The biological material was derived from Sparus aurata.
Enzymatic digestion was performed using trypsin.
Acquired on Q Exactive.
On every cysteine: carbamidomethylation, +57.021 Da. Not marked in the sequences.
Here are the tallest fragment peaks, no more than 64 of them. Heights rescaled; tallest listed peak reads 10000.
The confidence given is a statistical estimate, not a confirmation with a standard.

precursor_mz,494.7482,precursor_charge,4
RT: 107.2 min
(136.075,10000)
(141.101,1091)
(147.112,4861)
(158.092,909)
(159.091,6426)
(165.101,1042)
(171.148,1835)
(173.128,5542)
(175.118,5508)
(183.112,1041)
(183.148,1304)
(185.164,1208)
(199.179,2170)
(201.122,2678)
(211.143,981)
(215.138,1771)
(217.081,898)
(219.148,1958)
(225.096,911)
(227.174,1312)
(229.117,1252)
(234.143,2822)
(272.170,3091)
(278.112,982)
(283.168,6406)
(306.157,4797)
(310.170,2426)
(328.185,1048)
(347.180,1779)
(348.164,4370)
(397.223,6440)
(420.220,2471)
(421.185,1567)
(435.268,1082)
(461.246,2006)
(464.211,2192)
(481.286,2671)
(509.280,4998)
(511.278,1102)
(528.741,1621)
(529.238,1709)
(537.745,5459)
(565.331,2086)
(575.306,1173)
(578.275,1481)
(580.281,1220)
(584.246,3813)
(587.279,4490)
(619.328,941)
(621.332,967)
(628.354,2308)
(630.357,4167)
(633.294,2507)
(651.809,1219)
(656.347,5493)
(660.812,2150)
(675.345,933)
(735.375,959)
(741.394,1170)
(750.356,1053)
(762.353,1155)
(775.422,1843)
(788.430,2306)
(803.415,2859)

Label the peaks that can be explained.
158.092 → y(1)-NH3
175.118 → y(1)
272.170 → y(2)
283.168 → y(4)(2+)
464.211 → y(7)(2+)
481.286 → a(5)
509.280 → b(5)
528.741 → y(8)-H2O(2+)
529.238 → y(8)-H2O(2+)+i
537.745 → y(8)(2+)
565.331 → y(4)
578.275 → y(9)-H2O(2+)
587.279 → y(9)(2+)
628.354 → a(6)
651.809 → y(10)-H2O(2+)
656.347 → b(6)
660.812 → y(10)(2+)
750.356 → y(6)-NH3
775.422 → a(7)
803.415 → b(7)

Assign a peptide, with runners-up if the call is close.
#1 RPPSAFFVFCSDHRPR (prob. 0.99)

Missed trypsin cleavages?
Zero.

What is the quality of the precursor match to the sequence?
With a calculated m/z of 494.7482, the error comes to +0.1 ppm.